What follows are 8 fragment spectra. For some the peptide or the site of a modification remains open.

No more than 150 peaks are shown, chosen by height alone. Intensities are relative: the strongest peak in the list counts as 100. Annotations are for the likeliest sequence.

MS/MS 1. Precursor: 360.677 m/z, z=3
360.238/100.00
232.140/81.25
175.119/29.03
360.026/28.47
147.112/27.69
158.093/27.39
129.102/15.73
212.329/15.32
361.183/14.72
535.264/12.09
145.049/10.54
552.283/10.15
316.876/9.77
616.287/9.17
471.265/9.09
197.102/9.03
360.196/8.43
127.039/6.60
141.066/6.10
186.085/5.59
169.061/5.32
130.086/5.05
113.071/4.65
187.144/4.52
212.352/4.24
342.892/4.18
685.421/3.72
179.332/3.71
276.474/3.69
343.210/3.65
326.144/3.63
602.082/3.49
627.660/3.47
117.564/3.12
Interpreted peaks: nothing assigned
Candidates, best first: not identified

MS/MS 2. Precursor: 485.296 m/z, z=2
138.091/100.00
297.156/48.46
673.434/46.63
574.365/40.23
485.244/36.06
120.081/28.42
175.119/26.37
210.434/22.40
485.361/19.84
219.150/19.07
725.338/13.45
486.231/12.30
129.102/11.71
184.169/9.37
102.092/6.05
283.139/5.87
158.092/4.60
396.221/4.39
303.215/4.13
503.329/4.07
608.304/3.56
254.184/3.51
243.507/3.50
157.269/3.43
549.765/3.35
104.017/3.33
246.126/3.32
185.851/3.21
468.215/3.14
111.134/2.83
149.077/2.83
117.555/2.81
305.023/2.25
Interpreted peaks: nothing assigned
Candidates, best first: unassigned

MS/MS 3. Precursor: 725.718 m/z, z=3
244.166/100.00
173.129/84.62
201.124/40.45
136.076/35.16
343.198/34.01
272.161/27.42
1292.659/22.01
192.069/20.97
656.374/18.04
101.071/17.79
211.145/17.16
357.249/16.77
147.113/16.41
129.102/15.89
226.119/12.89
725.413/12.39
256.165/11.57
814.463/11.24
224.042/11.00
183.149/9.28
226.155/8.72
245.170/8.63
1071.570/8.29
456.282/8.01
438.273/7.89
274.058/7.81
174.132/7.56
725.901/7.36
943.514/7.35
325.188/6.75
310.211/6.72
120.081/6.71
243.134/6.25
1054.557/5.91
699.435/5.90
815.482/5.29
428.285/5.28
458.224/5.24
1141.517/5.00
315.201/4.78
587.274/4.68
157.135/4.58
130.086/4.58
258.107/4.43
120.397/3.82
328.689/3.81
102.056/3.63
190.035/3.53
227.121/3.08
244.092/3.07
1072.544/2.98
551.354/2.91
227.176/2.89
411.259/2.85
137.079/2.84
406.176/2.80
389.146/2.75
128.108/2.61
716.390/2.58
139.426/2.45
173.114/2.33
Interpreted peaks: nothing assigned
Candidates, best first: no confident match

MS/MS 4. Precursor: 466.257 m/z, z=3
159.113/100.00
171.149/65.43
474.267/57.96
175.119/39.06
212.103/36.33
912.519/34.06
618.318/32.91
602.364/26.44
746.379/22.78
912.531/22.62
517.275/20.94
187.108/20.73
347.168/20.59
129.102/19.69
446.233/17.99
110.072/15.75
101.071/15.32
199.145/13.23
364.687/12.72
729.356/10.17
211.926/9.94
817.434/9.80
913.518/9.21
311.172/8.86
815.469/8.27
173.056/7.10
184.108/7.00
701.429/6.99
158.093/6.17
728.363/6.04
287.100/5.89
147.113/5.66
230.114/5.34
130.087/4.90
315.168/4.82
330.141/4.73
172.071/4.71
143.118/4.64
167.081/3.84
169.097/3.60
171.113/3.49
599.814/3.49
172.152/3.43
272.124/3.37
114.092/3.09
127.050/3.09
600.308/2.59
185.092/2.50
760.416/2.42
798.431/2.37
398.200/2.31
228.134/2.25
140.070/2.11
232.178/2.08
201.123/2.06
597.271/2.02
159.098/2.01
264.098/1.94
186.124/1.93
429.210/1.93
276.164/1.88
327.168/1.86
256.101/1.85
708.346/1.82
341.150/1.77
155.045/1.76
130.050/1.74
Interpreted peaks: nothing assigned
Candidates, best first: unassigned

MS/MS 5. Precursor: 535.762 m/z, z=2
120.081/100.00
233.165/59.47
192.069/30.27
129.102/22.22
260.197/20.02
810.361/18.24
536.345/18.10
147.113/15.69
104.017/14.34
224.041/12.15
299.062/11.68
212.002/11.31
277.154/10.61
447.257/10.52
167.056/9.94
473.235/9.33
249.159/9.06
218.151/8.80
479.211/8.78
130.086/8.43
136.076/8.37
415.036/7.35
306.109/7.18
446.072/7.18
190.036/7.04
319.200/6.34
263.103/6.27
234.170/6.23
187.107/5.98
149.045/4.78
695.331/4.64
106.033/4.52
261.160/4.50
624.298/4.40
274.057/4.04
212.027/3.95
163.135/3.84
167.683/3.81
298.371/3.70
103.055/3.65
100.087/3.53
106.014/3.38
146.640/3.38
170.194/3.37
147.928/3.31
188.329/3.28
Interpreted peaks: nothing assigned
Candidates, best first: no confident match

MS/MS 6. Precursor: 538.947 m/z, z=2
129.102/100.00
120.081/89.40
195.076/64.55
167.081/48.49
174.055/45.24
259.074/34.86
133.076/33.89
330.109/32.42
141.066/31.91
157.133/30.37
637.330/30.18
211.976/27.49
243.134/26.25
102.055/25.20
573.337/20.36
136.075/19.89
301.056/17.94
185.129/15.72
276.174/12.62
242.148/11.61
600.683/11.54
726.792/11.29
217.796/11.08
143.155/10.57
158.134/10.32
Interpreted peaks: nothing assigned
Candidates, best first: not identified

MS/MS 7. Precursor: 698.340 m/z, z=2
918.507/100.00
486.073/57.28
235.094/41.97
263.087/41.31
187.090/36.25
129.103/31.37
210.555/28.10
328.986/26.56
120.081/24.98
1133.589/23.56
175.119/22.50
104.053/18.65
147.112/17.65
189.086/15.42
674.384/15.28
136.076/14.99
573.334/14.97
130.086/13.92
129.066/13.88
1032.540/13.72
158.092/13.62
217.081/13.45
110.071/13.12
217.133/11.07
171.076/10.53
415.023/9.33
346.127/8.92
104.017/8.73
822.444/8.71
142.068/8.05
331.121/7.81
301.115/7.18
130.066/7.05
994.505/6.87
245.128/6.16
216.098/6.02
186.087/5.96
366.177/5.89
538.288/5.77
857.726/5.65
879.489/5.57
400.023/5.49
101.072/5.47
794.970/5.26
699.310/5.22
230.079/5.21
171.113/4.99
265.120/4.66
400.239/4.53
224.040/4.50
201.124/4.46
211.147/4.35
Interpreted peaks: 175.12 y1 +R, 573.33 y5, 674.38 y6 +T, 918.51 y8 +PF, 1032.54 y9 +N, 1133.59 y10 +T, 263.09 b2 +MM, 158.09 y1-17, 346.13 b3-18, 235.09 a2, 216.10 internal TN, 217.13 internal PF-28, 245.13 internal PF, 104.05 immonium M, 120.08 immonium F
Candidates, best first:
* MMTNPFTGEVIR 0.90
Monoisotopic mass: 1394.6686 Da
Order taken from the database: P5-F6, G8-I11

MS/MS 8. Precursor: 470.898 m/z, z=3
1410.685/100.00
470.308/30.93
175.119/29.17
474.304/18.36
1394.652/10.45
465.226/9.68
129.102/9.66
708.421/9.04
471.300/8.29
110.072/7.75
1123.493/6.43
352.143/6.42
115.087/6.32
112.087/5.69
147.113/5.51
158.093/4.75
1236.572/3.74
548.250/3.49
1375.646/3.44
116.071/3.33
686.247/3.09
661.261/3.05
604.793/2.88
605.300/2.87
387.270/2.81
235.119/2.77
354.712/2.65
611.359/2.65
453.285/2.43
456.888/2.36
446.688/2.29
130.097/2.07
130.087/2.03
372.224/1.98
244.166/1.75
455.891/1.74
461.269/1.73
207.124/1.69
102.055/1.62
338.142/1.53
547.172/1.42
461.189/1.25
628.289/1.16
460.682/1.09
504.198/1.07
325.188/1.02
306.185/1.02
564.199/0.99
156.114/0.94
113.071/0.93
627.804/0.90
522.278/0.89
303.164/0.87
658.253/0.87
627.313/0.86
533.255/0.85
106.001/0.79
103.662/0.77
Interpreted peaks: nothing assigned
Candidates, best first: no peptide assigned

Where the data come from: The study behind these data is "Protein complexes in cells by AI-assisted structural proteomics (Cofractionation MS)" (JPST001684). The sample analysed here came from Bacillus subtilis subsp. subtilis str. 168. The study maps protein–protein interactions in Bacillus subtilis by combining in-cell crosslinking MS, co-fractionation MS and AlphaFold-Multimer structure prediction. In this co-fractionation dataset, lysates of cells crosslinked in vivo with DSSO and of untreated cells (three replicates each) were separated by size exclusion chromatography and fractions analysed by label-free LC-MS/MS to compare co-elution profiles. Enzyme: trypsin. Measurements were performed with Q Exactive as the instrument.